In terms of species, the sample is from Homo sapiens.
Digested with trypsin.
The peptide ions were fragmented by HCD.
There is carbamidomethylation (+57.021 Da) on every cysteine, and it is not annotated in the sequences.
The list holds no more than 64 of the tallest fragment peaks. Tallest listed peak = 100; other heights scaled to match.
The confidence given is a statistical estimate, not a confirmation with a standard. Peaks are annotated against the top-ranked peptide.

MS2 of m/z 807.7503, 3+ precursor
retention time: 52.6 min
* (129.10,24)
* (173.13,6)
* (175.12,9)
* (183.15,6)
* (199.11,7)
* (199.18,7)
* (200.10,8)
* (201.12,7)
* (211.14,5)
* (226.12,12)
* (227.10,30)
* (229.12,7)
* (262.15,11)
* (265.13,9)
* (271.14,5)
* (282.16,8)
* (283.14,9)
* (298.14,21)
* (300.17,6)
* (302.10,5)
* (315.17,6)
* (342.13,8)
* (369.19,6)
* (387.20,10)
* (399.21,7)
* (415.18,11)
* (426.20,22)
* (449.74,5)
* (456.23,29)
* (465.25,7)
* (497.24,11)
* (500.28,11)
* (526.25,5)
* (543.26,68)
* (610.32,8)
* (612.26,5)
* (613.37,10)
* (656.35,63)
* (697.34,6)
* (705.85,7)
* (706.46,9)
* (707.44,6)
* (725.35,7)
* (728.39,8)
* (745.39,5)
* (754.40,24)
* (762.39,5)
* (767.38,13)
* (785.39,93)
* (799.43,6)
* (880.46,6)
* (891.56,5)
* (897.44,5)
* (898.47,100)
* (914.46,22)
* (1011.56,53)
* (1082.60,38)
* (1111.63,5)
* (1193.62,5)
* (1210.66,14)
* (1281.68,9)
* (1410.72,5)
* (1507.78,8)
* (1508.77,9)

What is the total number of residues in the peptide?
Peptide length = 23 residues.

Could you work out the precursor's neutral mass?
The calculation (m/z − 1.00728) × 3 returns 2420.229 Da.

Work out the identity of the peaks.
m/z 898.47: y8
m/z 785.39: y7
m/z 543.26: y5
m/z 656.35: y6
m/z 1011.56: y9
m/z 1082.60: y10
m/z 227.10: internal PE
m/z 456.23: y4
m/z 754.40: y14++
m/z 914.46: b9
m/z 426.20: internal PEAQ
m/z 298.14: internal PEA
m/z 1210.66: y11
m/z 767.38: y7-H2O
m/z 497.24: internal PEAQA
m/z 262.15: y2
m/z 415.18: internal LDAD
m/z 500.28: b5
m/z 613.37: b6
m/z 387.20: b4
m/z 1281.68: y12
m/z 283.14: b3-NH3
m/z 175.12: y1
m/z 1507.78: y14
m/z 610.32: internal PEAQAL
m/z 728.39: b7
m/z 200.10: internal AQ
m/z 282.16: b3-H2O
m/z 342.13: internal DPE
m/z 705.85: b14++
m/z 399.21: y3
m/z 199.11: internal PE-CO
m/z 229.12: internal LD
m/z 201.12: internal SI
m/z 300.17: b3
m/z 173.13: internal SI-CO
m/z 369.19: b4-H2O
m/z 799.43: b8
m/z 880.46: y8-H2O
m/z 697.34: b14-NH3++
m/z 271.14: internal AQA
m/z 1193.62: y11-NH3
m/z 302.10: internal DAD
m/z 745.39: y14-H2O++
m/z 762.39: b15++
m/z 449.74: y8++

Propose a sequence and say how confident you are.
{"GNKSILDADPEAQALLEISGHSR": "near certain, 99%"}

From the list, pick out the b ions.
b3, b4, b5, b6, b7, b8, b9, b14 and b15.